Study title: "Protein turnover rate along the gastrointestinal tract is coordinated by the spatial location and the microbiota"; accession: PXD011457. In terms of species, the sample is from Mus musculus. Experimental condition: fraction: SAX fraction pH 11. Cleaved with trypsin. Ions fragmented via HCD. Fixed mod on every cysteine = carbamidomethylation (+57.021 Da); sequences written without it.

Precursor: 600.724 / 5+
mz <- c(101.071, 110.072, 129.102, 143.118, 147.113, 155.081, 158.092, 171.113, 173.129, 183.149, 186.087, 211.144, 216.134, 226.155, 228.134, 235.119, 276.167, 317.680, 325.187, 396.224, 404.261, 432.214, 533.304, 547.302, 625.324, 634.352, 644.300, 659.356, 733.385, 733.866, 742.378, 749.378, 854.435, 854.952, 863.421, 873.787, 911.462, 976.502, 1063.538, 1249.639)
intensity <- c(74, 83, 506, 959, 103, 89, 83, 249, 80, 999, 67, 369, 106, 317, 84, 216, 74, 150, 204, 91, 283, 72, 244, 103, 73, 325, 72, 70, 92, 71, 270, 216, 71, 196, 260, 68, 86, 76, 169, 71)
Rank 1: AVPLNASKQDGPLPKPHSVSLNDTETRK 0.99
Modified residues: none; Elemental formula: C129H215N39O43; Theoretical neutral mass: 2998.5836 Da; Matched intensity: 94%; Protein: Vesicle-associated membrane protein-associated protein A (Vapa, Q9WV55); Residues: 147-174; Taxon: Mus musculus; Stretches of unproven order: A1-V2, P3-L4, N5-D10, G11-L13, P14-K15, P16-H17, S18-V19, T26-R27
Fragment assignments: {"imm(Q)": 101.071, "imm(H)": 110.072, "y_1-H2O": 129.102, "a_2": 143.118, "y_1": 147.113, "GP internal": 155.081, "NA-CO internal": 158.092, "b_2": 171.113, "PL-CO internal": 183.149, "NA internal": 186.087, "PL internal": 211.144, "SK internal": 216.134, "PK internal": 226.155, "LN internal": 228.134, "PH internal": 235.119, "y_5 2+": 317.680, "PLN internal": 325.187, "PLNA internal": 396.224, "y_3": 404.261, "y_7 2+": 432.214, "y_4": 533.304, "PKPHS internal": 547.302, "y_11 2+": 625.324, "y_5": 634.352, "y_18 3+": 659.356, "y_13-NH3 2+": 733.866, "y_13 2+": 742.378, "y_6": 749.378, "y_15 2+": 854.952, "y_7": 863.421, "y_24 3+": 873.787, "y_8": 976.502, "y_9": 1063.538, "y_11": 1249.639}